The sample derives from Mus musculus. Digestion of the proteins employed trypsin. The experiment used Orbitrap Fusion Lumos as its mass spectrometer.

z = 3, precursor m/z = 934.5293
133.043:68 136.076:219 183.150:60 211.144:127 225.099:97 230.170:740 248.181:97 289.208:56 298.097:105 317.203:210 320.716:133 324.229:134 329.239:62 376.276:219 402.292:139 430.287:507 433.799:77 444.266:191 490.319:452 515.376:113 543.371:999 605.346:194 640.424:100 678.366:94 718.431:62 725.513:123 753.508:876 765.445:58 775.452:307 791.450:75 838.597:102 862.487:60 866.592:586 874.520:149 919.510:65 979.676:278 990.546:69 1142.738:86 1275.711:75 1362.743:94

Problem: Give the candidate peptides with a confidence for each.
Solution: [TMT6plex]-SLLPLILYC[Carbamidomethyl]HSGSGSLVGIDNK[TMT6plex] (99%)

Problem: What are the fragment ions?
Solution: Imm-C(cam) (133.043), Imm-Y (136.076), LP-CO internal (183.150), LP internal (211.144), HS internal (225.099), whole tag (230.170), a1 (289.208), C[Carbamidomethyl]H internal (298.097), b1 (317.203), LLP internal (324.229), y1 (376.276), a2 (402.292), b2 (430.287), y2 (490.319), a3 (515.376), b3 (543.371), y3 (605.346), b4 (640.424), y4 (718.431), a5 (725.513), b5 (753.508), y5 (775.452), a6 (838.597), b6 (866.592), y6 (874.520), b7 (979.676), b8 (1142.738), y11 (1275.711), y12 (1362.743)
Apparently also in the isolation window: [TMT6plex]-VDFSLAGALNAGFK[TMT6plex] [z=2] - b2 (444.266), b4 (678.366), y5 (765.445), b5 (791.450), b6 (862.487), b7 (919.510), b8 (990.546)